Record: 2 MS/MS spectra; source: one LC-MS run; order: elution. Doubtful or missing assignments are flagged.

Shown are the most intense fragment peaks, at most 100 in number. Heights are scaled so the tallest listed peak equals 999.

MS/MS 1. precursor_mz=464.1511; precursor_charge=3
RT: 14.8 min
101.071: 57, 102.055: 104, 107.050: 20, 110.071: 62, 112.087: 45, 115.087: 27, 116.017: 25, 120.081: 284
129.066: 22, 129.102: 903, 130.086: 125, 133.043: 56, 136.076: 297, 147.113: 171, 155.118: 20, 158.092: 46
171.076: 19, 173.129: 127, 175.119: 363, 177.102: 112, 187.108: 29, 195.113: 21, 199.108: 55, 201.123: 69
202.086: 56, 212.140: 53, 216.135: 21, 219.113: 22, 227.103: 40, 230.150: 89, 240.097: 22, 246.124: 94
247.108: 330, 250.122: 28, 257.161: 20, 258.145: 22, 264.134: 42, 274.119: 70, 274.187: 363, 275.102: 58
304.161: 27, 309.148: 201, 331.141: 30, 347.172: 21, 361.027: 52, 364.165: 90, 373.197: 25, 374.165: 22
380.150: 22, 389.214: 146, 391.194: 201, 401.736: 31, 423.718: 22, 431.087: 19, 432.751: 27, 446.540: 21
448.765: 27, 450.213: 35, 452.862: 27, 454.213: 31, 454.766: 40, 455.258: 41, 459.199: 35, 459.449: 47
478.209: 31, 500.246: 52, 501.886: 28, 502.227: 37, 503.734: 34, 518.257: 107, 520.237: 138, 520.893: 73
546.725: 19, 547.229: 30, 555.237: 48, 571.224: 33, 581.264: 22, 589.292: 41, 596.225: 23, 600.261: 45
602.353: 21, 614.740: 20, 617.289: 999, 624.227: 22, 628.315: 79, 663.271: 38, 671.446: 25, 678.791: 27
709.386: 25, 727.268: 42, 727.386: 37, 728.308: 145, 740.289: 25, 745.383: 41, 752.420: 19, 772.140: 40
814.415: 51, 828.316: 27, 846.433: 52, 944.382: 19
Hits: no peptide assigned
Measured neutral mass: 1389.431 Da

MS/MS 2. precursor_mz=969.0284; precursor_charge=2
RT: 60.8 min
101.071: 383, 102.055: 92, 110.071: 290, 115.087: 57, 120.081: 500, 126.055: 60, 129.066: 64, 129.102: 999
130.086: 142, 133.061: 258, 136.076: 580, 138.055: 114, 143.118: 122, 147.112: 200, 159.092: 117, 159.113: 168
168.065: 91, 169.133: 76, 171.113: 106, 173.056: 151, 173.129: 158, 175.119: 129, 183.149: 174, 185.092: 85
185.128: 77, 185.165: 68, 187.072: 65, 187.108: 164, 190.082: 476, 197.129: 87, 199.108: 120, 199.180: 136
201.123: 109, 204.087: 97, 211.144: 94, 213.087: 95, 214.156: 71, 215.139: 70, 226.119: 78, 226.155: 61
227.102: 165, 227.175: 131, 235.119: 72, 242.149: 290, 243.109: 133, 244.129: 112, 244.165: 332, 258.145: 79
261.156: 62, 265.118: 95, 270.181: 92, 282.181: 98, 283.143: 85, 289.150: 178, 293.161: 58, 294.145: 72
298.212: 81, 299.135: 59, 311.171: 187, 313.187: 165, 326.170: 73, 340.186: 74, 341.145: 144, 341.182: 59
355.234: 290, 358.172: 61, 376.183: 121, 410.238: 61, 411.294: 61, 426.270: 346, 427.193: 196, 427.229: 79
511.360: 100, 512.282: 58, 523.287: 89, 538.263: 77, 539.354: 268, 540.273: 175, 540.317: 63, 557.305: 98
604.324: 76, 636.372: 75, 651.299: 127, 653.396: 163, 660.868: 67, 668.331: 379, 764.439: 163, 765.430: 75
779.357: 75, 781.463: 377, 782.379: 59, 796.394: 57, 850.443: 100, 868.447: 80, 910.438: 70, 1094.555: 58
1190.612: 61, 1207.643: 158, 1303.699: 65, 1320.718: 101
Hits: unknown
Measured neutral mass: 1936.042 Da

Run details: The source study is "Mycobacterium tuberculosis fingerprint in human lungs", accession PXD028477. The study covers Homo sapiens and Mycobacterium tuberculosis H37Rv. Proteolysis was carried out with trypsin. These spectra were measured on Q Exactive HF-X.